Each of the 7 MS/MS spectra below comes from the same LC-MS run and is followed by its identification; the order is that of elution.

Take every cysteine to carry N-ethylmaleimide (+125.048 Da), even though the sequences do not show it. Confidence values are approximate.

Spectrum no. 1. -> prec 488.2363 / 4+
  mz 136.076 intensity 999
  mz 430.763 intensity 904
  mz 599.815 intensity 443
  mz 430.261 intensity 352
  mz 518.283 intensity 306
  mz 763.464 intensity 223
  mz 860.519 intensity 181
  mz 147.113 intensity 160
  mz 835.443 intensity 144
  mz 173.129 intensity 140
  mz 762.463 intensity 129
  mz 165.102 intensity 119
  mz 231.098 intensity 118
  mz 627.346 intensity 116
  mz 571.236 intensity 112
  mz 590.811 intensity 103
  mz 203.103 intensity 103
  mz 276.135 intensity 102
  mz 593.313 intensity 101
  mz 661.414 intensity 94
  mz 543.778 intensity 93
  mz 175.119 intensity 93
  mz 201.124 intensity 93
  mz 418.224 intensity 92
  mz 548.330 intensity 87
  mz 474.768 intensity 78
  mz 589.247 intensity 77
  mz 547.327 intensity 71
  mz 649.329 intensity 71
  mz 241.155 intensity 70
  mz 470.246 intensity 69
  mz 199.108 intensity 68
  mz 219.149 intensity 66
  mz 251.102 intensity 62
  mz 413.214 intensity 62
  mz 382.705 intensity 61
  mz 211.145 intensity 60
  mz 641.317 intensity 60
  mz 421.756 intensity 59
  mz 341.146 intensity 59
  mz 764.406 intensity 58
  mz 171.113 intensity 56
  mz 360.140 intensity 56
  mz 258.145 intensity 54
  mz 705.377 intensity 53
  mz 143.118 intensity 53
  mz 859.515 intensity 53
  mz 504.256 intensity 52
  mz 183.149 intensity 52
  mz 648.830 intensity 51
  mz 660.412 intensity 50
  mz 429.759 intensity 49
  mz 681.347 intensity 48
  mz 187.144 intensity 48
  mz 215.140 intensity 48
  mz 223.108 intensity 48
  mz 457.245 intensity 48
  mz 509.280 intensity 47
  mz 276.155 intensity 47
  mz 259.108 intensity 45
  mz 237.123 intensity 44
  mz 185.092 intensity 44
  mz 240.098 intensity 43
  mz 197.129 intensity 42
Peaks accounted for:
147.113: y1
276.155: y2
413.214: y3
627.346: y5
764.406: y6
382.705: y6++
835.443: y7
418.224: y7++
474.768: y8++
518.283: y9++
599.815: y10++
681.347: y11++
231.098: b2
360.140: b3
589.247: b5
258.145: y2-H2O
590.811: y10-H2O++
571.236: b5-H2O
203.103: a2
173.129: int SI-CO
187.144: int TI-CO
197.129: int TI-H2O
201.124: int SI
215.140: int TI
223.108: int YS-CO
251.102: int YS
136.076: Y immonium
Candidates:
- TEEQTYYSIAHTIHEK | 0.99
Molecular formula: C86H128N22O30
Precursor mass error: -0.3 ppm
Share of listed intensity explained: 49%
Source protein: ATP-dependent helicase brm (brm, P25439)
Residues: 745-760
Protein's organism: Drosophila melanogaster
Observed mass: 1948.916 Da

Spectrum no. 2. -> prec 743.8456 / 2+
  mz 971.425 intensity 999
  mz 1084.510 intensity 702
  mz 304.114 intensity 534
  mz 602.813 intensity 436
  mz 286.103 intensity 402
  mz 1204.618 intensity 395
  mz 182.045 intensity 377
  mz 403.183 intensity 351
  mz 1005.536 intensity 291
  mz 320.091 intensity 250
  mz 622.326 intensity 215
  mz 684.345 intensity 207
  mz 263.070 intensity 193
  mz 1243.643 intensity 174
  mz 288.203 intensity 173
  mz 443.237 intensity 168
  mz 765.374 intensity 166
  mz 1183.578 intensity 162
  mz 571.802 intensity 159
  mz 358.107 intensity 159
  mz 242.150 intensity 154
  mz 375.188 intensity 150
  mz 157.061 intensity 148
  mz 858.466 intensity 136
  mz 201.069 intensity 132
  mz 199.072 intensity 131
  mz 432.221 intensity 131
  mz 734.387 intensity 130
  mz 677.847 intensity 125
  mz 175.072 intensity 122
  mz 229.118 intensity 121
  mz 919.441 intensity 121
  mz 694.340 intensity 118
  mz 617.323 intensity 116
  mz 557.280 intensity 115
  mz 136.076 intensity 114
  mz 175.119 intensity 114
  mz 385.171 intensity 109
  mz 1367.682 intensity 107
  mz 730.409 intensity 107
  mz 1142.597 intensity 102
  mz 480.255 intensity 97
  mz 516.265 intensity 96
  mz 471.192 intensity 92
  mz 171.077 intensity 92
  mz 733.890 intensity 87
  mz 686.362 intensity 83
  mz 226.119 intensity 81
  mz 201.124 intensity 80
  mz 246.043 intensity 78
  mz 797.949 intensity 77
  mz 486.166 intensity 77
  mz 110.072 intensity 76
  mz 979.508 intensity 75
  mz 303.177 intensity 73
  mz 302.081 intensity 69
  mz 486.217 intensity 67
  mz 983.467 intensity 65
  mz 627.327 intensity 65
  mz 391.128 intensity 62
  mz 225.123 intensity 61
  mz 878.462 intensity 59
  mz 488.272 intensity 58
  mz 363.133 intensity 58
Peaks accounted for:
175.119: y1
303.177: y3
432.221: y4
971.425: y8
486.217: y8++
1084.510: y9
1183.578: y10
175.072: b2
304.114: b3
403.183: b4
516.265: b5
157.061: b2-H2O
286.103: b3-H2O
385.171: b4-H2O
375.188: a4
488.272: a5
Candidates:
- SSEVLCPVDEAGR | 0.99
Molecular formula: C61H99N17O24S
Precursor mass error: -0.2 ppm
Share of listed intensity explained: 39%
Source protein: Isoleucine--tRNA ligase, cytoplasmic (IleRS, Q8MSW0)
Residues: 354-366
Protein's organism: Drosophila melanogaster
Observed mass: 1485.677 Da
Likely co-fragmented peptide: IQTHFQLAEELR, 2+, precursor 742.90. Ions: b2 242.150, y2 288.203, b4 480.255, y5 617.323, b5 627.327, y6 730.409, y7 858.466, y8 1005.536, y9 1142.597, y10 1243.643

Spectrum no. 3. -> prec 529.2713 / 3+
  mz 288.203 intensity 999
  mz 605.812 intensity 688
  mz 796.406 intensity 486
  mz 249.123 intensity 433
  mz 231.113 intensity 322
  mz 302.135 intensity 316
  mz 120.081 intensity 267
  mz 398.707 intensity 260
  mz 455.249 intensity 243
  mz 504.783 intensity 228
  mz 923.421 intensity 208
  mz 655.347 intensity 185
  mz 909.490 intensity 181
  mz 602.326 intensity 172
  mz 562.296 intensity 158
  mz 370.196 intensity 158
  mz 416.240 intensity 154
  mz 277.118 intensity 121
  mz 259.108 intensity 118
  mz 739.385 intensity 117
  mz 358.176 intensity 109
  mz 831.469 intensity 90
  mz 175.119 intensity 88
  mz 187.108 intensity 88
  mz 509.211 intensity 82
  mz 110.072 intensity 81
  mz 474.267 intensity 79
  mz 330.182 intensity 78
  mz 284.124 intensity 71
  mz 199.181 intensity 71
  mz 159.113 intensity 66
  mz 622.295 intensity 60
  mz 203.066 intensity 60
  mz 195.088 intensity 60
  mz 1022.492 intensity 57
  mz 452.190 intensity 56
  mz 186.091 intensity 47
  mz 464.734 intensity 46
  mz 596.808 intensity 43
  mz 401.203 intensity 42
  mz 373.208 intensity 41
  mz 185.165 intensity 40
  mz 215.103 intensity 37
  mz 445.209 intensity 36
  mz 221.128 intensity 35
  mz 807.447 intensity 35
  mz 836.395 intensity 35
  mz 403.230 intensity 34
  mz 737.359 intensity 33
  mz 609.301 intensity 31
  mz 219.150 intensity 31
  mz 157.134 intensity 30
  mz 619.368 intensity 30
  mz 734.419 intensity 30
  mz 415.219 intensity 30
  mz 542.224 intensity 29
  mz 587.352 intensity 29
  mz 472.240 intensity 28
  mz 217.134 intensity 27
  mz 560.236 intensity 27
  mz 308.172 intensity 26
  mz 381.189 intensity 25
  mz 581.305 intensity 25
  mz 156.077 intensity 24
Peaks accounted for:
175.119: y1
288.203: y2
403.230: y3
474.267: y4
602.326: y5
739.385: y6
370.196: y6++
796.406: y7
398.707: y7++
909.490: y8
455.249: y8++
504.783: y9++
562.296: y10++
605.812: y11++
655.347: y12++
277.118: b2
596.808: y11-H2O++
259.108: b2-H2O
358.176: b3-H2O
445.209: b4-H2O
560.236: b5-H2O
249.123: a2
159.113: int VS-CO
187.108: int VS
195.088: int GH
203.066: int SD
215.103: int DV
284.124: int VSD-H2O
302.135: int VSD
308.172: int IGH
401.203: int VSDV
415.219: int SDVI
452.190: int HQAD
110.072: H immonium
120.081: F immonium
Candidates:
- EFVSDVIGHQADLR | 0.99
Molecular formula: C69H108N20O23
Precursor mass error: +1.5 ppm
Share of listed intensity explained: 78%
Source protein: Short stop, isoform H (shot, A1Z9J3)
Residues: 5101-5114
Protein's organism: Drosophila melanogaster
Observed mass: 1584.792 Da

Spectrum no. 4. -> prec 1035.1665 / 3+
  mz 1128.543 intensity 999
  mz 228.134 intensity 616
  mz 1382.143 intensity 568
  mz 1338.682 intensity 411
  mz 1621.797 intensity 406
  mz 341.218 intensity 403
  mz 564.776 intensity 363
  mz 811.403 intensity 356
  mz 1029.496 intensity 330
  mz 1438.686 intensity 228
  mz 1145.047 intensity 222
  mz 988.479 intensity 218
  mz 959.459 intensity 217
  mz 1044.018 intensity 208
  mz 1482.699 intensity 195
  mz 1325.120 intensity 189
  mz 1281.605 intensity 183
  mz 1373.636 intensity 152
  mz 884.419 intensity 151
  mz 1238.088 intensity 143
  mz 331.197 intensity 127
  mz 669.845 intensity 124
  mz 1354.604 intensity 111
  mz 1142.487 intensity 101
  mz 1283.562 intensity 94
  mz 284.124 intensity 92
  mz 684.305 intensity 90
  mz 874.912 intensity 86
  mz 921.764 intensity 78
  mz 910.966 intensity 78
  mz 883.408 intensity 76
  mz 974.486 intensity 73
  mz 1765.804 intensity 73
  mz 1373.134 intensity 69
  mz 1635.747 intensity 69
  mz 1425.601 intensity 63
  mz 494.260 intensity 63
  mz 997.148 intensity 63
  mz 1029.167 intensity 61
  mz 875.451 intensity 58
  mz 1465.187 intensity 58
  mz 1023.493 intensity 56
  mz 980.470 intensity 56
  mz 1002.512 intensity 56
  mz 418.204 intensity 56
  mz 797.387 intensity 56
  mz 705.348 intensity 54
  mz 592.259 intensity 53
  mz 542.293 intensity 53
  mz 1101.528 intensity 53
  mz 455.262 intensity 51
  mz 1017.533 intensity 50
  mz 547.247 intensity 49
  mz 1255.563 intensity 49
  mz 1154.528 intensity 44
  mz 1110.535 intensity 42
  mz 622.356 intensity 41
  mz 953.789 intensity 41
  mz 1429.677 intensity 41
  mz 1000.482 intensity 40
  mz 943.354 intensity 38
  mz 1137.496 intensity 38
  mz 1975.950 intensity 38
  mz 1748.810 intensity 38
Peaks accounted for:
418.204: y3
547.247: y4
684.305: y5
797.387: y6
884.419: y7
1128.543: y9
564.776: y9++
1338.682: y11
669.845: y11++
1621.797: y14
811.403: y14++
875.451: y15++
910.966: y16++
1044.018: y18++
1101.528: y19++
1145.047: y20++
1238.088: y21++
1281.605: y22++
1325.120: y23++
1382.143: y24++
921.764: y24+++
1438.686: y25++
959.459: y25+++
997.148: y26+++
228.134: b2
341.218: b3
455.262: b4
542.293: b5
1154.528: b10
1283.562: b11
1354.604: b12
1482.699: b13
1765.804: b16
883.408: b16++
1975.950: b18
988.479: b18++
1110.535: b20++
1465.187: b26++
1373.134: y24-H2O++
1373.636: y24-NH3++
1429.677: y25-H2O++
1137.496: b10-NH3
1255.563: a11
1029.167: p-H2O+++
1029.496: p-NH3+++
284.124: int PGE
494.260: int PGEPI
Candidates:
- NLINSSWSDHEAKPGEPIPFSIHEQDR | 0.99
Molecular formula: C136H203N39O45
Precursor mass error: -0.6 ppm
Share of listed intensity explained: 89%
Source protein: GH01576p (msk, Q86NK4)
Residues: 64-90
Protein's organism: Drosophila melanogaster
Observed mass: 3102.478 Da

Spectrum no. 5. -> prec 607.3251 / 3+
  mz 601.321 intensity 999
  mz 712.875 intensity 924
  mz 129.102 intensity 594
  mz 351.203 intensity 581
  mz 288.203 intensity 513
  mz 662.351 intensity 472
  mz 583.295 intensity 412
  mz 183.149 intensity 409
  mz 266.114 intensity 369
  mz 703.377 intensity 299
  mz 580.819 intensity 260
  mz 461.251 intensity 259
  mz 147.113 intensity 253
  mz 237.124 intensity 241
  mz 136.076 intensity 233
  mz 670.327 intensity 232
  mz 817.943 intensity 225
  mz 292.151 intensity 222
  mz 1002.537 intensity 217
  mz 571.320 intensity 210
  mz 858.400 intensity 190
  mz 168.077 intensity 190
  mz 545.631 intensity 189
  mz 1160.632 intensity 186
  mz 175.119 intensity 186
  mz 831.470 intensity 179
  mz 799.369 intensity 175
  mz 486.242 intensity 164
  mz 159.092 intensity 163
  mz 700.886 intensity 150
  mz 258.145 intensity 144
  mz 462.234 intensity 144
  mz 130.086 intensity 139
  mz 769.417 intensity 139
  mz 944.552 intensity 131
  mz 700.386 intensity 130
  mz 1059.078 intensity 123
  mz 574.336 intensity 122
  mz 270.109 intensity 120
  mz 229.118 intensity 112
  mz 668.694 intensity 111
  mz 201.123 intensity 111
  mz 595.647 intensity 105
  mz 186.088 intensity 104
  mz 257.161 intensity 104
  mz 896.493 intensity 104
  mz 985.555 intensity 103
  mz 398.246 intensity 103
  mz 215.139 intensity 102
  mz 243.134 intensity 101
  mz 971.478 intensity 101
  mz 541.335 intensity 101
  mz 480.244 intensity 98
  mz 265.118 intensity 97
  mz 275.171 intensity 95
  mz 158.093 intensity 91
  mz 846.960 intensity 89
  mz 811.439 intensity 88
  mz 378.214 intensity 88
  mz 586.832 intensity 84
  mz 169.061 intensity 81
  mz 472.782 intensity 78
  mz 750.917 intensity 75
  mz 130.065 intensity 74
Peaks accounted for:
147.113: y1
275.171: y2
461.251: y3
574.336: y4
703.377: y5
831.470: y6
944.552: y7
472.782: y7++
1160.632: y9
580.819: y9++
662.351: y10++
712.875: y11++
769.417: y12++
817.943: y13++
545.631: y13+++
186.088: b2
129.102: y1-H2O
130.086: y1-NH3
257.161: y2-H2O
258.145: y2-NH3
168.077: b2-H2O
169.061: b2-NH3
266.114: b3-NH3
378.214: b4-H2O
480.244: b5-NH3
858.400: b8-H2O
971.478: b9-H2O
158.093: a2
601.321: p-H2O+++
215.139: int IT
237.124: int TY-CO
243.134: int EL
265.118: int TY
136.076: Y immonium
159.092: W immonium
Candidates:
- QGPITYSELKELWQK | 0.99
Molecular formula: C84H130N20O25
Precursor mass error: +1.0 ppm
Share of listed intensity explained: 60%
Observed mass: 1818.953 Da

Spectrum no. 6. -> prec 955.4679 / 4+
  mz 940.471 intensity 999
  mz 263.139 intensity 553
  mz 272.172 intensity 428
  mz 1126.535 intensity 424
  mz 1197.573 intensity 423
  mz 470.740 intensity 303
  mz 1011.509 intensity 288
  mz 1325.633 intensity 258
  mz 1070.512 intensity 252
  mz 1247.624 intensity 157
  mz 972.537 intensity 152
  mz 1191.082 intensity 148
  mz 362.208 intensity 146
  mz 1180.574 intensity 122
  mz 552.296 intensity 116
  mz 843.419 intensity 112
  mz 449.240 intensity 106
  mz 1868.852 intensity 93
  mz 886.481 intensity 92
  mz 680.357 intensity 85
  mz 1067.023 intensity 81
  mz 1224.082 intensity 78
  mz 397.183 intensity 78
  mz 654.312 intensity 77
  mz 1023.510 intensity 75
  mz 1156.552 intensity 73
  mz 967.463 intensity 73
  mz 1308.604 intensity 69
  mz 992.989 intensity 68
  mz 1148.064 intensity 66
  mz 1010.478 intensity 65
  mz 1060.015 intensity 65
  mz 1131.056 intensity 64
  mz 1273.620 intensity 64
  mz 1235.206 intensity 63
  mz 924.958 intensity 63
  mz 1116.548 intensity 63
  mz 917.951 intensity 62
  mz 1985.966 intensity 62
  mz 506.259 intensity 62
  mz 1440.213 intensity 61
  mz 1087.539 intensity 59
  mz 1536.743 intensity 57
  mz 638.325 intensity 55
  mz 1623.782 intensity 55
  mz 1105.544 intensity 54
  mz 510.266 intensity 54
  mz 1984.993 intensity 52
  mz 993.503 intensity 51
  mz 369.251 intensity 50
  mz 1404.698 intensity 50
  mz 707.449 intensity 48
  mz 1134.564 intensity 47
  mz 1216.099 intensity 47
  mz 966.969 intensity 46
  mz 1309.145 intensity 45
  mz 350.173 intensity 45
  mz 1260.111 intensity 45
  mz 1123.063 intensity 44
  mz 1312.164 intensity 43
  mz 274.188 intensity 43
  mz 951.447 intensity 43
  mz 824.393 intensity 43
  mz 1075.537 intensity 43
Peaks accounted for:
274.188: y2
552.296: y4
680.357: y5
843.419: y6
940.471: y7
470.740: y7++
1011.509: y8
506.259: y8++
1126.535: y9
1197.573: y10
1325.633: y11
917.951: y16++
263.139: b2
362.208: b3
449.240: b4
1984.993: b18
992.989: b18++
1105.544: b20++
1191.082: b22++
1247.624: b23++
1440.213: b27++
1308.604: y11-NH3
654.312: y11-H2O++
1273.620: p+++
350.173: int YVS
397.183: int PQGN
510.266: int PQGNI
638.325: int PQGNIQ
Candidates:
- VYVSPDAGDAHKLEVQQFPQGNIQADAPYQFMVR | 0.90
Molecular formula: C171H256N46O52S
Precursor mass error: -2.6 ppm
Share of listed intensity explained: 64%
Observed mass: 3817.842 Da

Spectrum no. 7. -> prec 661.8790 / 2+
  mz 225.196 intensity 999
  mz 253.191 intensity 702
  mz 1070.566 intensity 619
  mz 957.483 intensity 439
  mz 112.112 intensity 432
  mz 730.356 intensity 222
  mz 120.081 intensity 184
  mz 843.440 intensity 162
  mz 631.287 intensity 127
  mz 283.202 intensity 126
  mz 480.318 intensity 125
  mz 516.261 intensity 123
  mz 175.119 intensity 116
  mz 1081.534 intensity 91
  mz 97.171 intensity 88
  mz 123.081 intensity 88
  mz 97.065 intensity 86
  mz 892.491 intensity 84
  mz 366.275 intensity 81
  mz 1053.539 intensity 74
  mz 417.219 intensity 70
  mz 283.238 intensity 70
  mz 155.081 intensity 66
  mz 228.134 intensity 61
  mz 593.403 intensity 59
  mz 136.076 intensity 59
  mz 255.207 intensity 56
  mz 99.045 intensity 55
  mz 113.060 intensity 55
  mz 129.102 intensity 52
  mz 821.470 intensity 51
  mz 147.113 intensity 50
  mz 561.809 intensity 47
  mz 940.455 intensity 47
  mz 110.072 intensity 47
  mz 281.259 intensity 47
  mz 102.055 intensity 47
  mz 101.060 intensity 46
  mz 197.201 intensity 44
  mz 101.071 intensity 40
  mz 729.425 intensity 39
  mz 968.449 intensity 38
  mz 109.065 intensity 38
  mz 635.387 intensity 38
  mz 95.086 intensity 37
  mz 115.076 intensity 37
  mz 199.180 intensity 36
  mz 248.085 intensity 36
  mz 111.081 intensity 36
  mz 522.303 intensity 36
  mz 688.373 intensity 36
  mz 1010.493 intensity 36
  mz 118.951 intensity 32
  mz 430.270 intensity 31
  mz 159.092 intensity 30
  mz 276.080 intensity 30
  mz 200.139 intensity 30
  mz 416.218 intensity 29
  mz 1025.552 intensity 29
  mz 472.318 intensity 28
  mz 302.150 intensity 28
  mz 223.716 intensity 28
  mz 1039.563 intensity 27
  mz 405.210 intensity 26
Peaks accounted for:
175.119: y1
730.356: y5
843.440: y6
155.081: b2
480.318: b5
593.403: b6
Candidates:
- GPIVLILVDCR | 0.85
Molecular formula: C60H103N15O16S
Precursor mass error: +0.5 ppm
Share of listed intensity explained: 11%
Source protein: Putative ATP-dependent RNA helicase CG14443 (CG14443, Q9W3Y5)
Residues: 404-414
Protein's organism: Drosophila melanogaster
Observed mass: 1321.743 Da

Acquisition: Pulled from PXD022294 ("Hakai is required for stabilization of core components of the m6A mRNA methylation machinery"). Sample: Drosophila melanogaster. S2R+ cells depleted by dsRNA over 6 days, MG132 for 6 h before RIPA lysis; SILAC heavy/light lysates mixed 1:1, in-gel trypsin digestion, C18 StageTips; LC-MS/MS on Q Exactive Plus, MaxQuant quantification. Sample details: strain: S2R+; material: cells; genotype: control knockdown (lacZ dsRNA). The digestion used trypsin. Fragmentation by HCD; spectra measured on Q Exactive Plus.